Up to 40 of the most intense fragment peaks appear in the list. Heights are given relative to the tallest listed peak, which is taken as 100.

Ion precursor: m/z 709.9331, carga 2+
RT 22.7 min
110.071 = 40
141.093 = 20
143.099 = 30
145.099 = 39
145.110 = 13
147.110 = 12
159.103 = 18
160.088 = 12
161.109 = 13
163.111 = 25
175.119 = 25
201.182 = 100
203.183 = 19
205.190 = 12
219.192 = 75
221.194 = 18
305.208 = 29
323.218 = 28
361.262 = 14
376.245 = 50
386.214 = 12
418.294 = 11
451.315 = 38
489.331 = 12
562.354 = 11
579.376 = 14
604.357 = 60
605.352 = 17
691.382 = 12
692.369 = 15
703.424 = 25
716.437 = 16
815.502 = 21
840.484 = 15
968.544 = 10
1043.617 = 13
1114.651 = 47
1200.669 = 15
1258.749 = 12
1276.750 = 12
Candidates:
1) [+304.2054]-ALDVHQK[+304.2054] (confident)
Modifications: an iTRAQ 8-plex tag on the N-terminus and an iTRAQ 8-plex tag on K7
Molecular formula: C49[13C]14H107N17[15N]2O17
Calculated mass: 1417.8503 Da
Precursor error: +1.0 ppm
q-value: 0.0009
From protein: Pre-mRNA-processing factor 19 (C7M84_015333, A0A3R7SM43)
Taxon: Penaeus vannamei
Neutral mass: 1417.852 Da
Cleavage: one end was not made by the enzyme
Order not fixed by the main ion series: none
Ion assignments: 451.315 y1, 579.376 y2, 716.437 y3, 815.502 y4, 1043.617 y6, 376.245 b1, 489.331 b2, 604.357 b3, 703.424 b4, 840.484 b5, 968.544 b6, 562.354 y2-17, 110.071 immonium H

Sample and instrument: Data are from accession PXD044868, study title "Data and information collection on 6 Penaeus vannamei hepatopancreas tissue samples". The specimen is from Penaeus vannamei. Experimental condition: material: hepatopancreas; treatment: white spot syndrome virus infection; time: 12 h post infection. Proteins were subjected to digestion with trypsin. Source instrument: Q Exactive HF.